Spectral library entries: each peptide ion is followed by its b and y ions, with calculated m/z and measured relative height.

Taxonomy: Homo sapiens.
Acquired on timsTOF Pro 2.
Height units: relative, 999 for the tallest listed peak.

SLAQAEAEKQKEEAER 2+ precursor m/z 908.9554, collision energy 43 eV
471.2562; 751 <b5>
504.2412; 603 <y4>
633.2839; 586 <y5>
889.4374; 776 <y7>
1017.5323; 784 <y8>
1146.5750; 669 <y9>
1217.6121; 999 <y10>
1313.6696; 883 <b12>

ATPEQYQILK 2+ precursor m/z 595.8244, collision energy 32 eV
260.1969; 897 <y2>
373.2809; 687 <y3>
501.3395; 392 <y4>
664.4028; 851 <y5>
690.3093; 800 <b6>
792.4614; 999 <y6>
921.5040; 601 <y7>
931.4520; 885 <b8>
1018.5568; 613 <y8>

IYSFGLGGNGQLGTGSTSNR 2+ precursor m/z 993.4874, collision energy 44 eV
277.1547; 999 <b2>
621.2951; 539 <y6>
681.3607; 272 <b6>
892.4483; 433 <y9>
1077.5283; 417 <y11>
1191.5713; 711 <y12>
1418.6982; 160 <y15>
1475.7197; 59 <y16>

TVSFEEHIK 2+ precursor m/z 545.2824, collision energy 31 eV
260.1969; 557 <y2>
288.1554; 387 <b3>
435.2238; 688 <b4>
526.2984; 653 <y4>
655.3409; 653 <y5>
802.4094; 613 <y6>
830.3679; 999 <b7>
889.4414; 874 <y7>
988.5098; 482 <y8>

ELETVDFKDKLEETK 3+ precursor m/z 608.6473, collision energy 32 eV
248.1605; 300 <y2>
372.1765; 180 <b3>
377.2031; 332 <y3>
431.7295; 374 <y7^2+>
495.7769; 335 <y8^2+>
506.2457; 127 <y4>
569.3112; 540 <y9^2+>
603.3061; 454 <b10^2+>
619.3297; 187 <y5>
626.8246; 999 <y10^2+>
676.3588; 355 <y11^2+>
687.3196; 173 <b6>
726.8827; 716 <y12^2+>
747.4247; 163 <y6>
791.4039; 542 <y13^2+>
847.9460; 245 <y14^2+>
862.4517; 227 <y7>
990.5466; 210 <y8>
1205.6049; 143 <b10>
1252.6420; 178 <y10>

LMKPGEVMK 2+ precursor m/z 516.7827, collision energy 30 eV
377.2217; 590 <y3>
563.2858; 659 <y5>
660.3385; 590 <y6>
755.4120; 961 <b7>
788.4335; 999 <y7>
919.4740; 984 <y8>

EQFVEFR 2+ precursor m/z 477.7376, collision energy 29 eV
258.1085; 373 <b2>
322.1874; 719 <y2>
405.1768; 165 <b3>
451.2299; 523 <y3>
550.2984; 924 <y4>
697.3668; 999 <y5>
825.4254; 247 <y6>

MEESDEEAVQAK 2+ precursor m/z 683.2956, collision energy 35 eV
261.0904; 588 <b2>
346.2085; 790 <y3>
390.1329; 828 <b3>
445.2769; 386 <y4>
477.1650; 600 <b4>
516.3140; 658 <y5>
592.1919; 778 <b5>
645.3566; 885 <y6>
721.2345; 613 <b6>
774.3992; 771 <y7>
850.2771; 809 <b7>
889.4261; 658 <y8>
976.4582; 936 <y9>
1020.3826; 999 <b9>
1105.5007; 936 <y10>
1234.5433; 316 <y11>

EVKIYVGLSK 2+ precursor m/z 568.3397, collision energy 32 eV
357.2133; 645 <b3>
470.2973; 325 <b4>
503.3188; 411 <y5>
633.3607; 210 <b5>
666.3821; 550 <y6>
779.4662; 999 <y7>
907.5612; 640 <y8>
989.5666; 335 <b9>

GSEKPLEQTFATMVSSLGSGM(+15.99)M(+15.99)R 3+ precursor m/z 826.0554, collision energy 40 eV
485.7456; 402 <b9^2+>
613.2432; 552 <y5>
645.3223; 723 <b12^2+>
670.2647; 999 <y6>
760.3767; 386 <b14^2+>
783.3488; 288 <y7>
870.3808; 386 <y8>
932.4615; 102 <b18^2+>
957.4128; 503 <y9>
970.4840; 564 <b9>
975.9775; 284 <b19^2+>
1056.4812; 276 <y10>
1187.5217; 130 <y11>
1188.5895; 378 <b11>
1288.5695; 544 <y12>
1359.6066; 357 <y13>
1420.6777; 402 <b13>
1519.7461; 540 <b14>

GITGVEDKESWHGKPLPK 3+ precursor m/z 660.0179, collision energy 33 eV
244.1656; 447 <y2>
272.1605; 264 <b3>
329.1819; 288 <b4>
388.7425; 754 <y7^2+>
428.2504; 194 <b5>
525.2982; 194 <y9^2+>
582.3973; 412 <y5>
601.7880; 638 <b11^2+>
639.4188; 583 <y6>
653.8669; 707 <y11^2+>
670.3175; 645 <b12^2+>
711.3804; 567 <y12^2+>
762.8757; 626 <b14^2+>
775.9017; 968 <y13^2+>
776.4777; 350 <y7>
825.4359; 467 <y14^2+>
853.9467; 999 <y15^2+>
867.9441; 723 <b16^2+>
904.4705; 832 <y16^2+>
962.5571; 389 <y8>
1016.4895; 766 <b10>
1049.5891; 338 <y9>
1178.6317; 361 <y10>
1202.5688; 241 <b11>

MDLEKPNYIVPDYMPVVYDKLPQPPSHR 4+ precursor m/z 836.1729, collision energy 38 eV
409.7170; 505 <y7^2+>
466.2591; 999 <y8^2+>
489.2014; 529 <b4>
496.2627; 368 <y4>
552.7733; 456 <b9^2+>
593.3154; 522 <y5>
602.3076; 579 <b10^2+>
617.2963; 245 <b5>
650.8339; 585 <b11^2+>
669.3517; 635 <y11^2+>
714.3491; 214 <b6>
816.9465; 505 <y14^2+>
818.4268; 35 <y7>
828.3920; 337 <b7>
882.4667; 333 <y15^2+>
963.9984; 796 <y16^2+>
991.4553; 350 <b8>
1070.0382; 760 <y18^2+>
1104.5394; 228 <b9>
1119.5724; 214 <y19^2+>
1203.6078; 193 <b10>

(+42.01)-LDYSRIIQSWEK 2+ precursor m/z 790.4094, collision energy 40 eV
677.3253; 873 <y5>
790.4094; 999 <y6>
1309.6899; 894 <y10>
1433.7059; 615 <b11>